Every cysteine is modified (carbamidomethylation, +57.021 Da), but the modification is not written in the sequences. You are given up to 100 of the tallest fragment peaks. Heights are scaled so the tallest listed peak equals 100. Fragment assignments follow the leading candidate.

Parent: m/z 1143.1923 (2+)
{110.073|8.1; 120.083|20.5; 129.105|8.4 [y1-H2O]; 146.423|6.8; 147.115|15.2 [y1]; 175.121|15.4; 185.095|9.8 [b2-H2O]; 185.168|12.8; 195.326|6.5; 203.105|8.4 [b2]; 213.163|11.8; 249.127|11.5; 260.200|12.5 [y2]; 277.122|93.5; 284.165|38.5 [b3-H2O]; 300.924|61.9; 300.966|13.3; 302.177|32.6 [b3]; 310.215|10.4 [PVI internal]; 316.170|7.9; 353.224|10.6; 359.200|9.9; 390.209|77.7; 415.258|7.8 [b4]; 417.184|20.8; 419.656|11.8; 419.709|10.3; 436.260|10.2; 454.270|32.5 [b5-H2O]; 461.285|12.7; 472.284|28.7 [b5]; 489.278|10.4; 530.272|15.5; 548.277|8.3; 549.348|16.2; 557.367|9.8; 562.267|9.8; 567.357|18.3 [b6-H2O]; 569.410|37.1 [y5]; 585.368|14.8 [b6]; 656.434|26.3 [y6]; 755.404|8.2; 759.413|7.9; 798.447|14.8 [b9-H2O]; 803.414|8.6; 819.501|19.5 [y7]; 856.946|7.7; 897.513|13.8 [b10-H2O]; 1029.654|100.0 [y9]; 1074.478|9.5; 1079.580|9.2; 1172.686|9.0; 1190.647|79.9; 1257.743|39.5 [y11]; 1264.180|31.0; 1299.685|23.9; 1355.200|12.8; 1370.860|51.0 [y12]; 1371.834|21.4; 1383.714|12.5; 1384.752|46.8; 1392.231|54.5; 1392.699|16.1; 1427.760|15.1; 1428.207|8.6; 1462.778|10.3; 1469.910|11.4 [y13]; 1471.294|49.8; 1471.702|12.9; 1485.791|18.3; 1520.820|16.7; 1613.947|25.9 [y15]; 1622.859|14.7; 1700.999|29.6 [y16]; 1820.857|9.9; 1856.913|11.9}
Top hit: TTVIGISGSVLLDPIYSPVIIK
Confidence: firm
Runners-up: none close
PTMs: none | Elemental formula: C107H181N23O31 | Error: +17.8 ppm | Intensity explained: 37% | Cleavages seen: 15 of 21 | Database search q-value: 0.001 | Source protein: Gamma-glutamyl-gamma-aminobutyrate hydrolase (BTBSAS_10167, A0A1D2KN93) | Location: 2-23 | Organism: Brochothrix thermosphacta | Precursor neutral mass: 2284.370 Da

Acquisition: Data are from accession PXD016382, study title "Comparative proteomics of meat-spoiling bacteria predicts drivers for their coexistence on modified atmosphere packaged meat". The digesting enzyme was trypsin. The mass spectrometer used was Q Exactive HF-X, with HCD as the fragmentation method.